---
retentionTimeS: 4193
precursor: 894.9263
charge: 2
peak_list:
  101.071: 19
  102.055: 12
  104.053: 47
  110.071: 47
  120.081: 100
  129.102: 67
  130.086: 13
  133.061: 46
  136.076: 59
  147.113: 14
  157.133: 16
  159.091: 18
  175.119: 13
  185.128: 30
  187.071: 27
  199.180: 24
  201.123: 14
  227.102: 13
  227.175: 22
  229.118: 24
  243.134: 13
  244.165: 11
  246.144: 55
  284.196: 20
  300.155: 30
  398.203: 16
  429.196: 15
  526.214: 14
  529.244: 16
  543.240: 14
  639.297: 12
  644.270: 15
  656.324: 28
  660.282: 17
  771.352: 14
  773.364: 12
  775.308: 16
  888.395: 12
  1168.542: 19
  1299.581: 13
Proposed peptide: DALENIDPATQMMILN, confident
Mods: none
Calculated mass: 1787.8434 Da
Share of listed intensity explained: 44%
Backbone bonds with an ion: 10 of 15
Protein match: Heparin cofactor 2 (SERPIND1, P05546)
Order not shown by the fragments: D1-A2, P8-Q11, M13-I14
What each peak is:
133.061,y1
246.144,y2
187.071,b2
300.155,b3
429.196,b4
543.240,b5
656.324,b6
771.352,b7
1168.542,b11
1299.581,b12
229.118,y2-NH3
526.214,b5-NH3
639.297,b6-NH3
398.203,int PATQ
529.244,int PATQM
660.282,int PATQMM
101.071,immonium Q
102.055,immonium E
104.053,immonium M

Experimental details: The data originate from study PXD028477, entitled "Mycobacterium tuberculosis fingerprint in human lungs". The study's record names Homo sapiens and Mycobacterium tuberculosis H37Rv. Sample conditions: material: exhaled breath condensate; extract: total protein, trypsin digest. Digest: trypsin. Acquired on Q Exactive HF-X.